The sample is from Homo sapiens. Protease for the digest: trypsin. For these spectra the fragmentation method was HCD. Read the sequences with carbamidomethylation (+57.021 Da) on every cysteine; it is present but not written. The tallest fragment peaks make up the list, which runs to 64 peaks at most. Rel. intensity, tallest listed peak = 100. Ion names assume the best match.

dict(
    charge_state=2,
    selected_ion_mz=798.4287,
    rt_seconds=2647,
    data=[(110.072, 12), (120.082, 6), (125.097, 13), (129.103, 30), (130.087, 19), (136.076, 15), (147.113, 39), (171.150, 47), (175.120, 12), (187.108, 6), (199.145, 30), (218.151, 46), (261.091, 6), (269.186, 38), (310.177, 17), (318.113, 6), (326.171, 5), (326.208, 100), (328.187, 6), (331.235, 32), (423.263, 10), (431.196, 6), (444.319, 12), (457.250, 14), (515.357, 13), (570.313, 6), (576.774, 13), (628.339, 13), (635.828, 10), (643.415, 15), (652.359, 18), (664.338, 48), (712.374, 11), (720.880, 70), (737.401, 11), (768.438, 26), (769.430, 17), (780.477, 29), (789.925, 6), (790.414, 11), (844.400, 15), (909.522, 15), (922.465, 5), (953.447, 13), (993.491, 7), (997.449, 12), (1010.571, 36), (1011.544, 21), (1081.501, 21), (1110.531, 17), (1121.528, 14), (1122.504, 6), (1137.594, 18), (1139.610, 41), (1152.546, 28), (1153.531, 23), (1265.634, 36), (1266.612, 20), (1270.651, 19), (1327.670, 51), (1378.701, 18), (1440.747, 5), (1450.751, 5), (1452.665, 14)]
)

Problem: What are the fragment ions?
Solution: 147.11 = y(1), 218.15 = y(2), 331.24 = y(3), 444.32 = y(4), 515.36 = y(5), 643.42 = y(6), 780.48 = y(7), 909.52 = y(8), 1010.57 = y(9), 1139.61 = y(10), 570.31 = y(10)(2+), 1270.65 = y(11), 635.83 = y(11)(2+), 1327.67 = y(12), 664.34 = y(12)(2+), 1440.75 = y(13), 720.88 = y(13)(2+), 269.19 = b(2), 326.21 = b(3), 457.25 = b(4), 953.45 = b(8), 1081.50 = b(9), 1152.55 = b(10), 576.77 = b(10)(2+), 1265.63 = b(11), 1378.70 = b(12), 129.10 = y(1)-H2O, 130.09 = y(1)-NH3, 712.37 = y(13)-NH3(2+), 789.93 = precursor-NH3(2+), 261.09 = int. ME, 318.11 = int. GME, 431.20 = int. LGME, 110.07 = immonium H

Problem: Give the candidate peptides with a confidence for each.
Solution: (+42.01)-LLGMETEHQALLAK
P(correct): 0.99
Competing matches: none found

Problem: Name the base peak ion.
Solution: The annotation at m/z 326.208 is b(3), which stands for the first 3 residues (LLG), charge 1+.

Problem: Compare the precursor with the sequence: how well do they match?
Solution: That is an error of +2.5 ppm, since the calculated m/z is 798.4267.

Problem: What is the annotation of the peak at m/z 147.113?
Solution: The peak at m/z 147.113 belongs to y(1), i.e. the last residue (K), charge 1+.